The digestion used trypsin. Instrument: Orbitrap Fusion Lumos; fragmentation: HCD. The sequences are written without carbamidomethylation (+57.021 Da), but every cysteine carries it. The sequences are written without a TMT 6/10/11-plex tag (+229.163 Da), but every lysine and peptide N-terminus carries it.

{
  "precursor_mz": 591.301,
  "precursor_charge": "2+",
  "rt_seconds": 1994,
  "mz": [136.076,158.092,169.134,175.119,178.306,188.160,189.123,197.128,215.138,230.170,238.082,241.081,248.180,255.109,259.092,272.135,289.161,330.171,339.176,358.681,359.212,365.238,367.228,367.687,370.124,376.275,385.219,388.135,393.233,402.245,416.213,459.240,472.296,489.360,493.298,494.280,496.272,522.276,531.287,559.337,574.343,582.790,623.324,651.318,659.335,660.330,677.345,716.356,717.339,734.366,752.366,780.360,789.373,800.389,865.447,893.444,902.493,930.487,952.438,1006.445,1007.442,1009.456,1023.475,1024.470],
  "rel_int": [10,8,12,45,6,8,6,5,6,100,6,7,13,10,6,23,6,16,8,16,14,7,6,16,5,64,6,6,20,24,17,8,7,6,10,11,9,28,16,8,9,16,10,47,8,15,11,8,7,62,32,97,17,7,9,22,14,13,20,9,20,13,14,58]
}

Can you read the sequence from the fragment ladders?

The precursor sits at m/z 591.301 with charge 2+, so the neutral mass is 1180.587 Da.

y series, reading in from the C-terminus, initial value water plus a proton (19.018):
y1 175.119: +156.101 = R
y2 289.161: +114.042 = N
y3 402.245: +113.084 = L/I
y4 531.287: +129.042 = E
y5 660.330: +129.043 = E
y6 789.373: +129.043 = E
Intact peptide (MH+) less the final y ion: 392.22 = Y with the terminal +229.16

b series, reading in from the N-terminus, initial value a proton (1.007):
b1 393.233: +392.226 = Y with the terminal +229.16
b2 522.276: +129.043 = E
b3 651.318: +129.042 = E
b4 780.360: +129.042 = E
b5 893.444: +113.084 = L/I
From the end of the b ladder to the whole peptide (MH+, less water): 270.14 = a gap, perhaps N + R

Match = YEEEINR, mass (calc.) = 1180.593 Da. Note that the steps do not separate L from I.

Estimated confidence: 99%
Annotated peaks:
- y1, 175.119
- y2, 289.161
- y3, 402.245
- y4, 531.287
- y5, 660.330
- y6, 789.373
- b1, 393.233
- b2, 522.276
- b3, 651.318
- b4, 780.360
- b5, 893.444
- y1-NH3, 158.092
- y2-NH3, 272.135
- y3-NH3, 385.219
- a1, 365.238
- a2, 494.280
- a3, 623.324
- a4, 752.366
- a5, 865.447
- p-NH3^2, 582.790
- internal EEE-H2O, 370.124
- internal EEE, 388.135
- Y immonium, 136.076
- intact tag, 230.170